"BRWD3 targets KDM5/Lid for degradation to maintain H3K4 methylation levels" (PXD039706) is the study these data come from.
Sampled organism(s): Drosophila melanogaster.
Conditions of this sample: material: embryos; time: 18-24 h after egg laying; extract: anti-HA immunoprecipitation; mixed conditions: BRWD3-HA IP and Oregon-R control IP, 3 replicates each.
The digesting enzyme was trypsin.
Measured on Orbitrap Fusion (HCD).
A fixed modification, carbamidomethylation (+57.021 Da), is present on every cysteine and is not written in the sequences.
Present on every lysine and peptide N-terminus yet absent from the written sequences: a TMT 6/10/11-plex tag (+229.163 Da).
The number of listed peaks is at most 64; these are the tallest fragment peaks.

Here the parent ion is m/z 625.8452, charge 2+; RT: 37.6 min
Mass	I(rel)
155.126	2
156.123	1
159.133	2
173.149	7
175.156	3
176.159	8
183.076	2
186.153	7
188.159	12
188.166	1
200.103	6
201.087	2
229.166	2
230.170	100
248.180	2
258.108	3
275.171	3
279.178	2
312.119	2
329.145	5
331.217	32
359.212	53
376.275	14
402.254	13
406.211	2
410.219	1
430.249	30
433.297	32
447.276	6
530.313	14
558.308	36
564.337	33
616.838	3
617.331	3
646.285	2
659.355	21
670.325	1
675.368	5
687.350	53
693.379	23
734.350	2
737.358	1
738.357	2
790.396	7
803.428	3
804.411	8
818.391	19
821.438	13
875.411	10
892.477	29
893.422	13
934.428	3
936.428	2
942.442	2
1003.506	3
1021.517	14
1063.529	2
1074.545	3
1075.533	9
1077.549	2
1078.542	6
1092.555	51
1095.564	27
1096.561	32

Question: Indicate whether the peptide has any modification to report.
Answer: Negative.

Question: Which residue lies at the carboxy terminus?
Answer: K (lysine).

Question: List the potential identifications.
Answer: EAQEMGK
P(correct): 0.99

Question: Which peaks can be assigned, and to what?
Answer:
cleaved tag 230.170
b1 359.212
b4 687.350
b3 558.308
y3 564.337
y2 433.297
a1 331.217
b2 430.249
y6 892.477
y4 693.379
a4 659.355
b5 818.391
a3 530.313
y1 376.275
a2 402.254
y5 821.438
b6 875.411
y5-NH3 804.411
a5 790.396
internal AQ 200.103
internal AQE 329.145
y4-H2O 675.368
p-NH3^2 617.331
p-H2O^2 616.838
y5-H2O 803.428
internal QE 258.108
b4-NH3 670.325